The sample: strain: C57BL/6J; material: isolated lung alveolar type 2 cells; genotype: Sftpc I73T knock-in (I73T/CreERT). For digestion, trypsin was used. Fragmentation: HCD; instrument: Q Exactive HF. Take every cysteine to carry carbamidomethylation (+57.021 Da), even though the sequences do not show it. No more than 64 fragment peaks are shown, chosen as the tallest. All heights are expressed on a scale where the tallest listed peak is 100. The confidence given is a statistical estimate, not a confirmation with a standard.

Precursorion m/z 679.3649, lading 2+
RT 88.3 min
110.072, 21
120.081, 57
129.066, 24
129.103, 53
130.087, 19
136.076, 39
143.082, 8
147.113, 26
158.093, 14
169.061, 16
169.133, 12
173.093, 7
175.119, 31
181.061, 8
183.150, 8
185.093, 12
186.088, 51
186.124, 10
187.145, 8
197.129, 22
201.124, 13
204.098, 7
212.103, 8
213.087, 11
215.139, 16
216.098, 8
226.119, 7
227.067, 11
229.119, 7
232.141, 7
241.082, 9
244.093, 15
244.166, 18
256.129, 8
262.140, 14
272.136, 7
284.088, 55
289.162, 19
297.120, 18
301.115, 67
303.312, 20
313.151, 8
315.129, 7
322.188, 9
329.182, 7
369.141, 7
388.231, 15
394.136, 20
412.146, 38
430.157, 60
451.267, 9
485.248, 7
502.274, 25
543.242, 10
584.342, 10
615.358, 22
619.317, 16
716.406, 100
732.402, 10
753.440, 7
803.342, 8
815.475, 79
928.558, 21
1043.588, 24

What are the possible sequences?
- (ac)-SGQDLVTLNVGGR	probable

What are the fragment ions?
158.093: y1-NH3, 169.061: b2-H2O, 175.119: y1, 232.141: y2, 272.136: y3-NH3, 289.162: y3, 297.120: b3-H2O, 301.115: internal GQD, 315.129: b3, 329.182: internal TLN, 388.231: y4, 412.146: b4-H2O, 430.157: b4, 485.248: y5-NH3, 502.274: y5, 543.242: b5, 615.358: y6, 716.406: y7, 815.475: y8, 928.558: y9, 1043.588: y10

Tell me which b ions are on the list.
b3, b4 and b5.